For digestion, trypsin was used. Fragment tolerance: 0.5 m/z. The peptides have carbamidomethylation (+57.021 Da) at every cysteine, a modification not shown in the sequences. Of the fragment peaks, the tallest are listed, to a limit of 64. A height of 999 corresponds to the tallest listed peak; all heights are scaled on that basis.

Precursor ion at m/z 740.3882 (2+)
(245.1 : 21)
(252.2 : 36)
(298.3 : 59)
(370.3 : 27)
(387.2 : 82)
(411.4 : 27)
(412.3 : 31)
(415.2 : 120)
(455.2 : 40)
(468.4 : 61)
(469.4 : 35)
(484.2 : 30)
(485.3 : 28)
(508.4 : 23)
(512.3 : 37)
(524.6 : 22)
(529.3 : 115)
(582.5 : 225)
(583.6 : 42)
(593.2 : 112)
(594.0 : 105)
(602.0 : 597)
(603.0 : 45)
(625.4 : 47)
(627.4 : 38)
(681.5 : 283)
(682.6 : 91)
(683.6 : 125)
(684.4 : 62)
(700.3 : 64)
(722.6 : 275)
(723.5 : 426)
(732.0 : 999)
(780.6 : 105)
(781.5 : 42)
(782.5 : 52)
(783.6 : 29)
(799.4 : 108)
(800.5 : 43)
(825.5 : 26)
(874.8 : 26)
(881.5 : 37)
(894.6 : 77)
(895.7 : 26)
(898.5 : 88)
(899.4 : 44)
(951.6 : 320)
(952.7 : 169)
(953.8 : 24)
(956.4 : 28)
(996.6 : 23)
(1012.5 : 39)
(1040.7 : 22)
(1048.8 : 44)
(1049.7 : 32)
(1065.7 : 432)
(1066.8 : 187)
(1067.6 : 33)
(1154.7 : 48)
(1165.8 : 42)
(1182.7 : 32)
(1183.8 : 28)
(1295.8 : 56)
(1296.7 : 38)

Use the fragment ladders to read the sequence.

Precursor (2+) at m/z 740.3882: neutral mass 1478.762 Da.

With water plus a proton (19.018) as the starting point, the y ladder from the C-terminus reads:
y? 298.3: +279.3 = an open gap
y? 411.4: +113.1 = L/I
y? 468.4: +57.0 = G
y? 582.5: +114.1 = N
y? 681.5: +99.0 = V
y? 780.6: +99.1 = V
y? 894.6: +114.0 = N
y? 951.6: +57.0 = G
y? 1065.7: +114.1 = N
The last y ion falls 414.1 short of MH+, which corresponds to an open gap

b ladder as read from the N-terminus, with a proton (1.007) as the base:
b? 415.2: +414.2 = an open gap
b? 529.3: +114.1 = N
b? 700.3: +171.0 = maybe G + N; order not shown
b? 799.4: +99.1 = V
b? 898.5: +99.1 = V
b? 1012.5: +114.0 = N
b? 1182.7: +170.2 = maybe A + V, or G + L/I; order not shown
b? 1295.8: +113.1 = L/I
Between the last b ion and the whole peptide (MH+ - H2O): 166.0 = an open gap

Putting the steps together: [414.2]NGNVVNGLL[166.0]. This is not a full sequence. L = Leu or Ile.

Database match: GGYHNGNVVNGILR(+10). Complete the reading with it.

Gap 414.2 -> GGYH (414.165)
Gap 166.0 -> R(+10) (166.109)
The whole peptide comes to 1478.762 Da, against 1478.762 measured.

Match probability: 99%
Ions assigned: 298.3 [y2 +LR(+10)]; 411.4 [y3 +I]; 468.4 [y4 +G]; 582.5 [y5 +N]; 681.5 [y6 +V]; 780.6 [y7 +V]; 894.6 [y8 +N]; 951.6 [y9 +G]; 1065.7 [y10 +N]; 602.0 [y11^2+ +H]; 683.6 [y12^2+ +Y]; 415.2 [b4]; 529.3 [b5 +N]; 700.3 [b7 +GN]; 799.4 [b8 +V]; 898.5 [b9 +V]; 1012.5 [b10 +N]; 1182.7 [b12 +GI]; 1295.8 [b13 +L]; 512.3 [b5-NH3]; 782.5 [b8-NH3]; 881.5 [b9-NH3]; 387.2 [a4]; 583.6 [y5 M+1]; 682.6 [y6 M+1]; 783.6 [b8-NH3 M+1]; 800.5 [b8 M+1]; 895.7 [y8 M+1]; 899.4 [b9 M+1]; 952.7 [y9 M+1]; 1066.8 [y10 M+1]; 1183.8 [b12 M+1]; 1296.7 [b13 M+1]